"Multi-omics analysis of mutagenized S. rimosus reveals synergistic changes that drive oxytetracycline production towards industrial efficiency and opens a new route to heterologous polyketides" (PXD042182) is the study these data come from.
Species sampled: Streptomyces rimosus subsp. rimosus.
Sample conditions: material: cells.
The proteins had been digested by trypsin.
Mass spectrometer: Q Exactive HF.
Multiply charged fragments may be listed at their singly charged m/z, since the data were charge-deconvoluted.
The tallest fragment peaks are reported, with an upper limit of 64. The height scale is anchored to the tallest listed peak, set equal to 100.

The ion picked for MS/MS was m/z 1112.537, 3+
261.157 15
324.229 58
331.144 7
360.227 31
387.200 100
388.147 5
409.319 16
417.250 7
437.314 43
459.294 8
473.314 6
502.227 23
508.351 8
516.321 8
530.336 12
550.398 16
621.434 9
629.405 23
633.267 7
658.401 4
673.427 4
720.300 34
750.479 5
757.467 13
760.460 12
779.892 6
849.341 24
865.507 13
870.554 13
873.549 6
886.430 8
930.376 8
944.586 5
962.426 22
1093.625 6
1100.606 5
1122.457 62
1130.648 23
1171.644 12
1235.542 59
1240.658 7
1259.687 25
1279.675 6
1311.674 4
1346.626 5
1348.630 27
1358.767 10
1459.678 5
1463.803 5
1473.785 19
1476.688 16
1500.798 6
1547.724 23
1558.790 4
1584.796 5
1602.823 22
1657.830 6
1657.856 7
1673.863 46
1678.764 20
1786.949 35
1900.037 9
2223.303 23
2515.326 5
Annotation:
387.200: y3+ +PDR
502.227: y4+ +D
633.267: y5+ +M
720.300: y6+ +S
849.341: y7+ +E
962.426: y8+ +L
1122.457: y9+ +C(cam)
1235.542: y10+ +L
1348.630: y11+ +L
1476.688: y12+ +Q
1547.724: y13+ +A
1678.764: y14+ +M
360.227: b3+ +VIF
473.314: b4+ +L
530.336: b5+ +G
629.405: b6+ +V
757.467: b7+ +Q
870.554: b8+ +I
1100.606: b10+ +DD
1171.644: b11+ +A
1558.790: b15+
1657.856: b16+ +V
1459.678: y12-NH3+
1240.658: b12-H2O+
331.144: internal MAQ
388.147: internal SAND
417.250: internal FLGV
Peptide matches: {"VIFLGVQIDDASANDVMAQLLC(cam)LESMDPDR": "99%"}
Mods: carbamidomethylation on C22 | Calculated mass: 3334.5884 Da | Share of listed intensity explained: 53% | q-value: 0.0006 | From protein: ATP-dependent Clp protease proteolytic subunit (clpP2, A0ABY3Z684) | Protein positions: 56-85 | Taxon: Streptomyces rimosus